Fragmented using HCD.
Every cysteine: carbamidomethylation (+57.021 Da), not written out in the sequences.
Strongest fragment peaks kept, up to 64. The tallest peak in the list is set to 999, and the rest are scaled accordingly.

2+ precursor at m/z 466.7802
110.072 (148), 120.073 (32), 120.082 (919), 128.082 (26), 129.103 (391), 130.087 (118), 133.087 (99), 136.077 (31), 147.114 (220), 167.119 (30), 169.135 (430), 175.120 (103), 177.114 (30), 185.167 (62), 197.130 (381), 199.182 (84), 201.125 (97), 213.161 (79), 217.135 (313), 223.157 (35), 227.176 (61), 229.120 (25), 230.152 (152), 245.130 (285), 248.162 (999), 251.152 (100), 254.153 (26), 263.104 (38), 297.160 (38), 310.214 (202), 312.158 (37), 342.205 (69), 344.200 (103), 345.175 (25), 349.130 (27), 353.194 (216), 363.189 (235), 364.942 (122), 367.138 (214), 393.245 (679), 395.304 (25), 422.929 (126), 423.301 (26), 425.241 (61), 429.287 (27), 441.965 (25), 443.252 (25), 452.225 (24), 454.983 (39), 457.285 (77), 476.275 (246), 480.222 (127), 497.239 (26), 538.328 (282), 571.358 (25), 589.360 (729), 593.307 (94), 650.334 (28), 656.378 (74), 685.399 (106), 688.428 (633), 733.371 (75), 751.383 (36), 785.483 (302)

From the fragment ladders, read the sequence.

Precursor m/z 466.7802 at 2+ works out to 931.546 Da neutral mass.

y fragments, read from the C-terminus, starting with one water and one proton (19.018):
y1 147.114: +128.096 = K
y2 248.162: +101.048 = T
y3 363.189: +115.027 = D
y4 476.275: +113.086 = L/I
y5 589.360: +113.085 = L/I
y6 688.428: +99.068 = V
y7 785.483: +97.055 = P
The whole peptide (MH+) lies 147.07 above the last y ion, matching F

b series (read from the N-terminus; start 1.007, a proton):
b2 245.130: +244.123 = a gap that could be F + P, or L/I + M
b3 344.200: +99.070 = V
b4 457.285: +113.085 = L/I
b6 685.399: +228.114 = a gap that could be D + L/I, or E + V
Gap from the last b ion to MH+ - H2O: 229.14 = a gap that could be K + T

The sequence assigned to this spectrum is FPVLIDTK, and its computed mass is 931.538 Da. The mass differences alone cannot distinguish L from I.

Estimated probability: 0.99
Annotated peaks: 120.082: imm(F); 129.103: y1-18; 130.087: y1-17; 147.114: y1; 169.135: internal PV-28; 185.167: internal VL-28; 197.130: internal PV; 199.182: internal LI-28; 201.125: internal ID-28; 213.161: internal VL; 217.135: a2; 227.176: internal LI; 229.120: internal ID; 230.152: y2-18; 245.130: b2; 248.162: y2; 310.214: internal PVL; 342.205: internal LID; 344.200: b3; 363.189: y3; 393.245: y7^2; 423.301: internal PVLI; 429.287: a4; 443.252: internal LIDT; 457.285: b4; 476.275: y4; 538.328: internal PVLID; 589.360: y5; 685.399: b6; 688.428: y6; 785.483: y7